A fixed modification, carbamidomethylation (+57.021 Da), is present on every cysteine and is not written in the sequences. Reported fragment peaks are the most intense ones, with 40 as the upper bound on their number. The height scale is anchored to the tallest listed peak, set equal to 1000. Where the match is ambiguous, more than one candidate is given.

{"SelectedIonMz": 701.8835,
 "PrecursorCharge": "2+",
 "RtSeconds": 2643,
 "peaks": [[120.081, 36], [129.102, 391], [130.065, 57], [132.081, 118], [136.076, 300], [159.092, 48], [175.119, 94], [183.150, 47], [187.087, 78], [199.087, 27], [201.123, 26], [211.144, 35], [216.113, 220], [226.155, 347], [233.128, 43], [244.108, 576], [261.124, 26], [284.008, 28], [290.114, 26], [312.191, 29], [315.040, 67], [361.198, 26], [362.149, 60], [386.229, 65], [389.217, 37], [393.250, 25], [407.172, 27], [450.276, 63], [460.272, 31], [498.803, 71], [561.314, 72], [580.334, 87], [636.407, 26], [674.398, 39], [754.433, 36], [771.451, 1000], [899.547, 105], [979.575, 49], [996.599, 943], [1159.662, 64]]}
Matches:
  GWYPKPLTVWR (high, 99%)
PTMs: none | Chemical formula: C70H99N17O14 | Calculated monoisotopic mass: 1401.7557 Da | Precursor error: -2.3 ppm | Observed mass: 1401.752 Da | Order not shown by the fragments: G1-W2
Interpreted peaks:
136.08: imm. Y
159.09: imm. W
175.12: y1
183.15: internal PL-CO
201.12: internal TV
211.14: internal PL
216.11: a2
226.16: internal PK
233.13: internal YP-CO
244.11: b2
261.12: internal YP
312.19: internal PLT
361.20: y2
386.23: y6(2+)
389.22: internal YPK
407.17: b3
450.28: y7(2+)
460.27: y3
498.80: y8(2+)
561.31: y4
580.33: y9(2+)
636.41: internal PKPLTV
674.40: y5
771.45: y6
899.55: y7
979.58: y8-NH3
996.60: y8
1159.66: y9

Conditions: The sample was obtained from Homo sapiens. Proteolytic enzyme: trypsin. The experiment used HCD for fragmentation.